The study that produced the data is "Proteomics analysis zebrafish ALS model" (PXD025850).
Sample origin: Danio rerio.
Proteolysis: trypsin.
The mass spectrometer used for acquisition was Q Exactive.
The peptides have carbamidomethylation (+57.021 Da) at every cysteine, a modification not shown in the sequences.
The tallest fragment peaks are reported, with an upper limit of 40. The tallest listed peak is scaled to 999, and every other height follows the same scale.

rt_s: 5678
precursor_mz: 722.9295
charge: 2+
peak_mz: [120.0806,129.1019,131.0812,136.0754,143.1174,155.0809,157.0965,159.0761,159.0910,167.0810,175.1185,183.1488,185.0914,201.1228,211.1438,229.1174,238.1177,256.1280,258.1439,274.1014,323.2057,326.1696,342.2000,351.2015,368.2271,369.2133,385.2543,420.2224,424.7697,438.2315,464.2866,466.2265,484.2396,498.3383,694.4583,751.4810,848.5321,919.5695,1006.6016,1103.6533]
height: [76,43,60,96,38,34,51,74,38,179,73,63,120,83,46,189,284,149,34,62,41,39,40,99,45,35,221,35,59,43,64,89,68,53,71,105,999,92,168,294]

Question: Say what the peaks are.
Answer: 175.12 y1+ | 385.25 y3+ | 498.34 y4+ | 694.46 y6+ | 751.48 y7+ | 848.53 y8+ | 424.77 y8++ | 919.57 y9+ | 1006.60 y10+ | 1103.65 y11+ | 229.12 b2+ | 342.20 b3+ | 368.23 y3-NH3+ | 201.12 a2+ | 131.08 internal SA-CO | 155.08 internal PG | 157.10 internal PS-CO | 159.08 internal SA | 167.08 internal PS-H2O | 183.15 internal LP-CO | 185.09 internal PS | 211.14 internal LP | 238.12 internal PSA-H2O | 256.13 internal PSA | 326.17 internal DLP | 351.20 internal PGPV | 369.21 internal LPSA | 464.29 internal PGPVI

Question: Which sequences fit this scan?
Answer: LDLPSAPGPVIPIR (prob. 99%)

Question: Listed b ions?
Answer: b2 and b3.

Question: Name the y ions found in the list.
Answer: y1, y3, y4, y6, y7, y8, y9, y10 and y11.

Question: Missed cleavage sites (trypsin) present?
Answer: None.